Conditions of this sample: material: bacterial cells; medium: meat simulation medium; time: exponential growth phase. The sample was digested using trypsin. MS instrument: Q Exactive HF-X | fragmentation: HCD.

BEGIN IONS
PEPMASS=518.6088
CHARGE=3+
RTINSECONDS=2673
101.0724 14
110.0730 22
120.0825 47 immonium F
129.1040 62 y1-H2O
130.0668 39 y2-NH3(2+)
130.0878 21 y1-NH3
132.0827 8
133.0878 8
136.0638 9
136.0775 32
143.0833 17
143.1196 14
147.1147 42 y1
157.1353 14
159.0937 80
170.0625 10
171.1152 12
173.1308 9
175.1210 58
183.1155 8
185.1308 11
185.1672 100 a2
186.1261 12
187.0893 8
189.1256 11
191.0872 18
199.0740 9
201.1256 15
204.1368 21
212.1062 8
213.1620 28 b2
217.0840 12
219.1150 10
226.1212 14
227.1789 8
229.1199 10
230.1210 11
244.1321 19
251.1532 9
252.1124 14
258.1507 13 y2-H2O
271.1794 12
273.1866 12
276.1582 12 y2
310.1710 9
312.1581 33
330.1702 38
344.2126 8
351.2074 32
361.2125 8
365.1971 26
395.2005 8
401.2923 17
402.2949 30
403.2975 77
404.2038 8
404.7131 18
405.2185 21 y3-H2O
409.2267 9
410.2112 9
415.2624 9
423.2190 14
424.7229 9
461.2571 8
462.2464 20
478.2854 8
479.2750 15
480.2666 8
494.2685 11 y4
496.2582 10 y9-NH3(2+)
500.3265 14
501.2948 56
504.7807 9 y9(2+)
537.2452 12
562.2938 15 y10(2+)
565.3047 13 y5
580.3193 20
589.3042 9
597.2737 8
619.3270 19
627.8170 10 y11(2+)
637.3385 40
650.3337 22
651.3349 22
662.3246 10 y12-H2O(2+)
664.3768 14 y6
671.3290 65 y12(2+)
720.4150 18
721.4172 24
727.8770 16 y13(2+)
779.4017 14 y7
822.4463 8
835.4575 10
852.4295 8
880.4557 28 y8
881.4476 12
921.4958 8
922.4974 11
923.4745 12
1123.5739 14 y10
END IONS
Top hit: VLSMDKTDVAAFEK, probability 99%
Mods: none; Molecular formula: C68H112N16O23S; Calculated monoisotopic mass: 1552.7807 Da; Precursor mass error: +15.3 ppm; Matched intensity: 32%; Precursor neutral mass: 1552.805 Da